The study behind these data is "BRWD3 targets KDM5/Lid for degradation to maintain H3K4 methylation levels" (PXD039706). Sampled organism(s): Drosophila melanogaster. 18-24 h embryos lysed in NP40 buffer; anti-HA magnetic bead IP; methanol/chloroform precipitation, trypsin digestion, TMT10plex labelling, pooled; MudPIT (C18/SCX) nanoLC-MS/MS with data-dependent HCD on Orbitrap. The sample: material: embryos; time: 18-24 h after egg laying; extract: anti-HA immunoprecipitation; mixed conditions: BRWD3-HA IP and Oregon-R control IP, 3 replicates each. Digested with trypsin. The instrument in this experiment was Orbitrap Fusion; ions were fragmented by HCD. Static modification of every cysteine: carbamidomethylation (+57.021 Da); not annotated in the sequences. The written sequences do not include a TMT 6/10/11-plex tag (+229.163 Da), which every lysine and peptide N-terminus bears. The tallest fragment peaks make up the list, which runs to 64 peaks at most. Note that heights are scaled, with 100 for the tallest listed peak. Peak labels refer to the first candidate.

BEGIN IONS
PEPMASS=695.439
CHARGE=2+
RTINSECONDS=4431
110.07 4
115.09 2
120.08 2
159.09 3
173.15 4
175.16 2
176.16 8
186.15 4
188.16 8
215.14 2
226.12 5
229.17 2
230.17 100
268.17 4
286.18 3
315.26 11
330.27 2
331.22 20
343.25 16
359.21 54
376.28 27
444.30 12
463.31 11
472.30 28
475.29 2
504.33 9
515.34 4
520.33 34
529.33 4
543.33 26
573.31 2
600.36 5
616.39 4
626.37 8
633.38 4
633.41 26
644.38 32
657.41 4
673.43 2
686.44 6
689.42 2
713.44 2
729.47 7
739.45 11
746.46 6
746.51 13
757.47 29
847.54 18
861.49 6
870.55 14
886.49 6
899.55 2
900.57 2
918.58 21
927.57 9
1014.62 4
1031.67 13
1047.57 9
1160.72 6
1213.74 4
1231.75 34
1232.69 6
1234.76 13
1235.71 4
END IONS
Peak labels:
215.14: int. TL
230.17: whole tag
268.17: int. IAT-H2O
286.18: int. IAT
331.22: a1
359.21: b1
376.28: y1
444.30: a2
463.31: y2
472.30: b2
515.34: a3
520.33: y3
543.33: b3
616.39: y4-NH3
626.37: b4-H2O
633.41: y4
644.38: b4
686.44: parent-H2O++
729.47: y5-NH3
739.45: b5-H2O
757.47: b5
847.54: y6
870.55: b6
900.57: y7-H2O
918.58: y7
927.57: b7
1031.67: y8
Proposed peptide: EIATLLGSK (99%)
Chemical formula: C57[13C]8H114N12[15N]2O18; Bond coverage: 8 of 8; Protein match: LD36817p (CtsL2, Q7K0S6); Residues: 96-104